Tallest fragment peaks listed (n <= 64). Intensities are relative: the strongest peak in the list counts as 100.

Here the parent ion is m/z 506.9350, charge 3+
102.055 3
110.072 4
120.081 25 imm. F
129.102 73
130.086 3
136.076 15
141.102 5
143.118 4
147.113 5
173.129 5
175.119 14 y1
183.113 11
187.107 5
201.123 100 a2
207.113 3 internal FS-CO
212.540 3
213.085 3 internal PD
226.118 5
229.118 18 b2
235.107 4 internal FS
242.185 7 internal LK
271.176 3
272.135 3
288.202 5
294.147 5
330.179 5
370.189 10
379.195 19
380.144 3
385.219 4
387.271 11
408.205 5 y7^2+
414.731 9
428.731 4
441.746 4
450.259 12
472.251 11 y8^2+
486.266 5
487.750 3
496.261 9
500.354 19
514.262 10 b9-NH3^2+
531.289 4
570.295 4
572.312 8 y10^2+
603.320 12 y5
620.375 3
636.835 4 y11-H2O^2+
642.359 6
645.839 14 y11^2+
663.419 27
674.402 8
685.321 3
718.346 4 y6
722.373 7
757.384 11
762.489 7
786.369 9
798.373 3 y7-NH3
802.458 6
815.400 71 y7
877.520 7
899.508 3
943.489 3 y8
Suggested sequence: DLFSLKPDQSNVR
ID confidence: 99%
Modifications: none; Mass error: -0.4 ppm; Bond coverage: 7 of 12; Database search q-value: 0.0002; Protein: Solute carrier family 12 member 7 (Slc12a7, Q9WVL3); Location: 1003-1015; Protein's organism: Mus musculus; Observed mass: 1517.783 Da; Stretches of unproven order: D1-L2, S4-L5, Q9-V12
Probable co-eluting peptide: RDLEKDVYLVIR (3+), giving 272.14 = b2, 288.20 = y2, 385.22 = b3, 387.27 = y3, 500.35 = y4, 642.36 = b5, 663.42 = y5, 757.38 = b6, 762.49 = y6

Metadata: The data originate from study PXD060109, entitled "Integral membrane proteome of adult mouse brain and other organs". This one is from Mus musculus. Conditions of this sample: genotype: wild type; material: intestine; extract: integral membrane fraction (carbonate-extracted); time: adult. The sample was digested using trypsin.